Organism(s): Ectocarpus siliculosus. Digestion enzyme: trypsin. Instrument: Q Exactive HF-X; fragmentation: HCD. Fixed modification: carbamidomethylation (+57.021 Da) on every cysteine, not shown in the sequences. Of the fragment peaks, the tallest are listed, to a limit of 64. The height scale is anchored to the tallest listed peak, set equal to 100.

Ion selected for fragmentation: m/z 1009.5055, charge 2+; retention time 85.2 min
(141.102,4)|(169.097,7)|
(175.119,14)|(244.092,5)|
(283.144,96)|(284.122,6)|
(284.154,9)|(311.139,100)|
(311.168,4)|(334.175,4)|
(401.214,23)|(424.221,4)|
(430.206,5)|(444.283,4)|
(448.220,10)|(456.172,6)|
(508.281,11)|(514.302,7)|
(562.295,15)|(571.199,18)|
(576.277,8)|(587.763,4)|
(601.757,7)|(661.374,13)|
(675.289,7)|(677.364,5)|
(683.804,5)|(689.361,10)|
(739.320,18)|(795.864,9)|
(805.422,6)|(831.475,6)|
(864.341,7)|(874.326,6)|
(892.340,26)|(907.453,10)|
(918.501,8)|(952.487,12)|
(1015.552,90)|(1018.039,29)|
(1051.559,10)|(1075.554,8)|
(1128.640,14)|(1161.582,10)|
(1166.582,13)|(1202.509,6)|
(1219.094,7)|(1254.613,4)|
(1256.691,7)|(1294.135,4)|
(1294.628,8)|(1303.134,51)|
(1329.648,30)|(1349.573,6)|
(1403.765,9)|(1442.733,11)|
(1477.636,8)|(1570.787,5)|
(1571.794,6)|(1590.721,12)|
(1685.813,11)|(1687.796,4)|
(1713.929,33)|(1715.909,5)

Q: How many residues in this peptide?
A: 16 residues long.

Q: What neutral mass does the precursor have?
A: From (m/z − 1.00728) × 2 we get 2016.996 Da.

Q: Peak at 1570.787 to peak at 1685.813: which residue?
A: Gap of 115.026 observed, consistent with residue mass 115.027 for aspartate (D).

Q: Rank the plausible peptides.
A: GFKDQIYDVFQYLPER
Est. probability: 99%
Next best: n/a

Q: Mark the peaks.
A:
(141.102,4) unassigned|(169.097,7) unassigned|
(175.119,14) y1|(244.092,5) unassigned|
(283.144,96) unassigned|(284.122,6) unassigned|
(284.154,9) unassigned|(311.139,100) unassigned|
(311.168,4) unassigned|(334.175,4) unassigned|
(401.214,23) y3|(424.221,4) unassigned|
(430.206,5) b4-H2O|(444.283,4) unassigned|
(448.220,10) b4|(456.172,6) unassigned|
(508.281,11) unassigned|(514.302,7) y4|
(562.295,15) unassigned|(571.199,18) unassigned|
(576.277,8) b5|(587.763,4) unassigned|
(601.757,7) unassigned|(661.374,13) unassigned|
(675.289,7) unassigned|(677.364,5) y5|
(683.804,5) unassigned|(689.361,10) b6|
(739.320,18) unassigned|(795.864,9) unassigned|
(805.422,6) y6|(831.475,6) unassigned|
(864.341,7) unassigned|(874.326,6) unassigned|
(892.340,26) unassigned|(907.453,10) y14++|
(918.501,8) unassigned|(952.487,12) y7|
(1015.552,90) unassigned|(1018.039,29) unassigned|
(1051.559,10) y8|(1075.554,8) unassigned|
(1128.640,14) unassigned|(1161.582,10) unassigned|
(1166.582,13) y9|(1202.509,6) unassigned|
(1219.094,7) unassigned|(1254.613,4) unassigned|
(1256.691,7) unassigned|(1294.135,4) unassigned|
(1294.628,8) unassigned|(1303.134,51) unassigned|
(1329.648,30) y10|(1349.573,6) unassigned|
(1403.765,9) unassigned|(1442.733,11) y11|
(1477.636,8) unassigned|(1570.787,5) y12|
(1571.794,6) y12 M+1|(1590.721,12) unassigned|
(1685.813,11) y13|(1687.796,4) unassigned|
(1713.929,33) unassigned|(1715.909,5) unassigned
Likely also present: YFIPADGDDPSHPNVFQLPSGLVGSGSVR (3+), giving b2 311.139, b3 424.221, y6 562.295, y10 918.501, y11 1015.552, y12 1128.640, y13 1256.691, y14 1403.765, y17 1713.929